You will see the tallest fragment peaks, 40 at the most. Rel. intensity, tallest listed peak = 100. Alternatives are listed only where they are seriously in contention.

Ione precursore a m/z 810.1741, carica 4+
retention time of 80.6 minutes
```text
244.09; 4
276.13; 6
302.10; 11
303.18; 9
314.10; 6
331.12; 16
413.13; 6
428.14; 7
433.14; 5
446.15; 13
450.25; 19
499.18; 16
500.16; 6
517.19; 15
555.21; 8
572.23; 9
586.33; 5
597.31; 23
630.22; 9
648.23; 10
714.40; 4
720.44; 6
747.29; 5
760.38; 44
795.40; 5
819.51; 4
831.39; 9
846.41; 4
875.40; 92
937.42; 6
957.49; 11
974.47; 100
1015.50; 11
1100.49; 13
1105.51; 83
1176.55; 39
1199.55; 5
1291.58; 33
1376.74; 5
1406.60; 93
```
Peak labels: 846.41 [y8], 795.40 [y15++], 957.49 [y18++], 831.39 [b8], 1015.50 [b10]
Putative peptide: KGTAETDQLAPIVPLNPGDLTFLGGEDGQKR, 60%; else something else, 40%

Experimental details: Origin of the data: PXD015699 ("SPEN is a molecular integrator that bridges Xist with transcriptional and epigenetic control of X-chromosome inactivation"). Sample source (organism): Mus musculus. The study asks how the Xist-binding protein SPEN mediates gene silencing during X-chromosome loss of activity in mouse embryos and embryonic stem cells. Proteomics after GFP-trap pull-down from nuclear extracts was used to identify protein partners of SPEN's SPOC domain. Sample conditions: material: nuclear extract; extract: GFP-trap immunoprecipitate. Protease used: trypsin. Measured on Q Exactive HF-X (HCD).